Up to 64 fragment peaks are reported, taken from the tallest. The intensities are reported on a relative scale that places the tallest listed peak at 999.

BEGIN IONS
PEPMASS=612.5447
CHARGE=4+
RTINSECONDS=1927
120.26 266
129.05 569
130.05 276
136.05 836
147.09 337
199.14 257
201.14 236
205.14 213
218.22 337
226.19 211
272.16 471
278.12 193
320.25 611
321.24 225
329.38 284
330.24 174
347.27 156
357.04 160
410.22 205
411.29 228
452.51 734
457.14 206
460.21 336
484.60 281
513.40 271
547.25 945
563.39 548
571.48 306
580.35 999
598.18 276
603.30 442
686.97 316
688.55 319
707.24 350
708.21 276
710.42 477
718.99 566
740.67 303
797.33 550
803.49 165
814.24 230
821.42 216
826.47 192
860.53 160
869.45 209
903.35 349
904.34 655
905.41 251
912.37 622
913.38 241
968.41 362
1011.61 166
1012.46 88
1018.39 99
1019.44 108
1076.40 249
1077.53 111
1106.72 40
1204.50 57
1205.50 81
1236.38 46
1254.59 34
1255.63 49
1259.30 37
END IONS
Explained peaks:
147.09 y1
218.22 y2
347.27 y3
460.21 y4
547.25 y5
710.42 y6
797.33 y7
912.37 y8
457.14 y8++
1011.61 y9
1254.59 y11
740.67 y13++
814.24 y14++
1019.44 y17++
410.22 b4
821.42 b7
411.29 b7++
968.41 b8
484.60 b8++
718.99 b12++
869.45 b15++
129.05 y1-H2O
201.14 y2-NH3
860.53 b15-H2O++
1106.72 b19-H2O++
136.05 imm. Y
913.38 y8 M+1
1012.46 y9 M+1
First choice: GRPVTM[Oxidation]YM[Oxidation]PKDQVDSYSLEAK - confident, 99%
Modifications: oxidation on M6 and oxidation on M8 | Molecular formula: C105H167N27O36S2 | Error: -0.5 ppm | Explained intensity: 46% | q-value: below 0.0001 | Organism: Mus musculus | Neutral mass: 2446.150 Da

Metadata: The sample was prepared from Mus musculus. Sample conditions: strain: Swiss; material: embryonic cerebral cortex lysate; time: embryonic day 13.5; extract: Strep-Tactin pull-down, on-bead tryptic digest. Protease for the digest: trypsin. Instrument used: Orbitrap Fusion. Fragmentation used: HCD. Expect fragment mass errors of up to 0.5 m/z.